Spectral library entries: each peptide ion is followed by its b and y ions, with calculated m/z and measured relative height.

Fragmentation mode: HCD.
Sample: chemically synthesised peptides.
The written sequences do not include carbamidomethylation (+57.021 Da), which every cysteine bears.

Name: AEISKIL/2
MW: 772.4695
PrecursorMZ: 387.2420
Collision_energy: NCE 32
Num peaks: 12
132.102 23 y1
201.087 100 b2
245.186 13 y2
287.202 4 y5(2+)
314.171 4 b3
373.281 30 y3
401.203 4 b4
460.313 72 y4
529.298 2 b5
573.397 34 y5
642.382 6 b6
702.440 4 y6

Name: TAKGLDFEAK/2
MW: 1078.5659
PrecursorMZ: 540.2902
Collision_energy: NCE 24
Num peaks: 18
147.113 11 y1
173.092 18 b2
218.150 36 y2
301.187 6 b3
358.208 3 b4
431.719 3 b8(2+)
454.248 100 y8(2+)
471.293 4 b5
489.766 20 y9(2+)
494.261 23 y4
586.320 18 b6
609.288 10 y5
722.372 7 y6
733.388 3 b7
779.393 76 y7
862.430 21 b8
907.488 23 y8
933.468 9 b9

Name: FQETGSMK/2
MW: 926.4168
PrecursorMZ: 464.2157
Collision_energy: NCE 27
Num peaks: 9
147.113 4 y1
276.134 35 b2
278.153 4 y2
390.681 6 y7(2+)
405.177 4 b3
422.207 8 y4
523.254 21 y5
652.297 100 y6
780.356 22 y7

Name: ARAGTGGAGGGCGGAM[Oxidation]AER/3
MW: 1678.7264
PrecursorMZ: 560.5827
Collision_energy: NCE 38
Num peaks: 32
175.119 42 y1
228.146 6 b2
261.621 6 y4(2+)
286.151 8 b7(2+)
297.139 6 y5(2+)
304.162 19 y2
321.670 12 b8(2+)
325.650 3 y6(2+)
350.180 12 b9(2+)
354.161 2 y7(2+)
356.204 2 b4
375.199 44 y3
378.691 8 b10(2+)
407.202 5 b11(2+)
434.176 11 y8(2+)
457.252 3 b5
514.273 11 b6
522.234 36 y4
571.295 75 b7
593.271 22 y5
642.332 42 b8
650.293 42 y6
699.353 36 b9
707.314 100 y7
756.375 36 b10
813.396 62 b11
867.345 14 y8
924.366 5 y9
973.427 3 b12
981.388 3 y10
1030.448 2 b13
1087.470 3 b14

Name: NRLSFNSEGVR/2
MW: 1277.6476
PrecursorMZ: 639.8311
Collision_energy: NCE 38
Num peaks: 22
175.119 100 y1
271.151 43 b2
274.187 4 y2
331.209 81 y3
366.693 2 b6(2+)
384.235 7 b3
410.209 6 b7(2+)
460.251 9 y4
471.267 10 b4
503.241 2 b9(2+)
547.283 21 y5
582.810 10 y10(2+)
618.336 15 b5
661.326 31 y6
732.379 23 b6
808.395 32 y7
819.411 15 b7
895.427 86 y8
948.453 31 b8
1005.475 41 b9
1008.511 70 y9
1104.543 10 b10

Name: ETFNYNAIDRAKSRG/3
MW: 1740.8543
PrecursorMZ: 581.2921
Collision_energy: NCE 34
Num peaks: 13
231.098 7 b2
319.172 4 y3
337.706 26 y6(2+)
395.220 9 y7(2+)
447.267 2 y4
451.762 12 y8(2+)
487.281 33 y9(2+)
518.305 3 y5
544.302 67 y10(2+)
625.834 84 y11(2+)
682.855 100 y12(2+)
756.389 77 y13(2+)
806.913 10 y14(2+)

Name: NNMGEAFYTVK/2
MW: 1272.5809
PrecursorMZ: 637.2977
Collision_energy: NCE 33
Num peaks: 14
147.113 25 y1
229.093 100 b2
246.181 15 y2
329.184 6 y5(2+)
347.229 34 y3
360.134 19 b3
417.155 1 b4
510.292 31 y4
523.255 1 y9(2+)
657.361 25 y5
728.398 40 y6
857.440 18 y7
914.462 91 y8
1045.502 36 y9

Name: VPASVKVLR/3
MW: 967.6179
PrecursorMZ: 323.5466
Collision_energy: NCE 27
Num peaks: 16
175.119 8 y1
194.139 2 y3(2+)
197.128 1 b2
258.187 4 y4(2+)
288.203 13 y2
291.684 2 b6(2+)
307.721 4 y5(2+)
351.237 19 y6(2+)
355.198 5 b4
386.756 40 y7(2+)
387.271 31 y3
435.282 100 y8(2+)
515.366 28 y4
614.435 13 y5
701.467 52 y6
772.504 36 y7